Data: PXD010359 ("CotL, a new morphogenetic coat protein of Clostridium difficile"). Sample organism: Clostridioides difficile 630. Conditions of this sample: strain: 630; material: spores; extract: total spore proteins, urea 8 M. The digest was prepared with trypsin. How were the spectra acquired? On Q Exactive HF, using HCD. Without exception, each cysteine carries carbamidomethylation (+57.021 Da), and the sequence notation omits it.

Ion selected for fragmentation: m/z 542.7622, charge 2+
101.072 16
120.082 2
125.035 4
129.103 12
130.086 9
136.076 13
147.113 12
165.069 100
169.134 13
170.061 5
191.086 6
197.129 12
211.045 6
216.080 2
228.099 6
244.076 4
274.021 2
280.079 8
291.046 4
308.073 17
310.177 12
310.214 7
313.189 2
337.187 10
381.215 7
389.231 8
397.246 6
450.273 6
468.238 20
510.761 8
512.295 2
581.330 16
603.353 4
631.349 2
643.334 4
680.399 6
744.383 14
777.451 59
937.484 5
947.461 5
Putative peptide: M(+15.99)CPVISAYK 99%
Molecular formula: C47H77N11O14S2 | Explained intensity: 52% | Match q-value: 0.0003 | Protein: Succinate-semialdehyde dehydrogenase (NAD(P)+) (sucD, Q185L7) | Organism: Clostridioides difficile | Observed mass: 1083.510 Da | Order not shown by the fragments: I5-S6
Labelled peaks: 129.103 = y_1-H2O; 130.086 = y_1-NH3; 136.076 = Y immonium; 147.113 = y_1; 169.134 = internal PV-CO; 197.129 = internal PV; 244.076 = b_2-CH4SO; 280.079 = a_2; 308.073 = b_2; 310.177 = y_2; 310.214 = internal PVI; 381.215 = y_3; 389.231 = y_7(2+); 397.246 = internal PVIS; 510.761 = prec-CH4SO(2+); 581.330 = y_5; 631.349 = internal PVISAY; 680.399 = y_6; 777.451 = y_7; 937.484 = y_8